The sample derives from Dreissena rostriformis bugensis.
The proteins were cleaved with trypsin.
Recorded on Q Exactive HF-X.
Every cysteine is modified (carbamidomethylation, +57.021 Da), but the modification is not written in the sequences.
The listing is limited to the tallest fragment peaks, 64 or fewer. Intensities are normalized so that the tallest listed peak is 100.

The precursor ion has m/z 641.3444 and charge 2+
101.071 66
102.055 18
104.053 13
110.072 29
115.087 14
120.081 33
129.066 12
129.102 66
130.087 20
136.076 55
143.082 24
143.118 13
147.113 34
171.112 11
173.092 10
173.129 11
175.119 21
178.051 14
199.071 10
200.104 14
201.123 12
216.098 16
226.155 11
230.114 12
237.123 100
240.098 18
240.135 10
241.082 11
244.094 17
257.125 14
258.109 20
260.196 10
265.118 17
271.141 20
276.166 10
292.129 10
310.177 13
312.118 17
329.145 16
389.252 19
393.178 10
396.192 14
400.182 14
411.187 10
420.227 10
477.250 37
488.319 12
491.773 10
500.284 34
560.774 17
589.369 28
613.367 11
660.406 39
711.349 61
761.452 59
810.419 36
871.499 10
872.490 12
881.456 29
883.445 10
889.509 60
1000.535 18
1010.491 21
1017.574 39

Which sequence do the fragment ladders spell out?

The precursor ion (m/z 641.3444, charge 2+) has a neutral mass of 1280.674 Da.

y series (read from the C-terminus; start 19.018, water plus a proton):
y1 175.119: +156.101 = R
y2 276.166: +101.047 = T
y3 389.252: +113.086 = L/I
y4 488.319: +99.067 = V
y5 589.369: +101.050 = T
y6 660.406: +71.037 = A
y7 761.452: +101.046 = T
y8 889.509: +128.057 = Q
y9 1017.574: +128.065 = Q
Between the last y ion and the whole peptide (MH+): 264.11 = tentatively T + Y, order unknown

b series, read from the N-terminus, starting from a proton (1.007):
b2 265.118: +264.111 = tentatively T + Y, order unknown
b3 393.178: +128.060 = Q

These singly charged ions give only part of the sequence: [264.111]QQTATVLTR. Each L may be isoleucine.

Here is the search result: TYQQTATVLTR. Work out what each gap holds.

- TY: calculated 264.111, observed 264.111
The peptide's calculated mass is 1280.672 Da.

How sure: 99%
Explained peaks: 101.07 Q immonium | 136.08 Y immonium | 175.12 y1 | 237.12 a2 | 265.12 b2 | 276.17 y2 | 389.25 y3 | 393.18 b3 | 488.32 y4 | 500.28 y9-H2O++ | 589.37 y5 | 660.41 y6 | 761.45 y7 | 871.50 y8-H2O | 872.49 y8-NH3 | 889.51 y8 | 1000.54 y9-NH3 | 1017.57 y9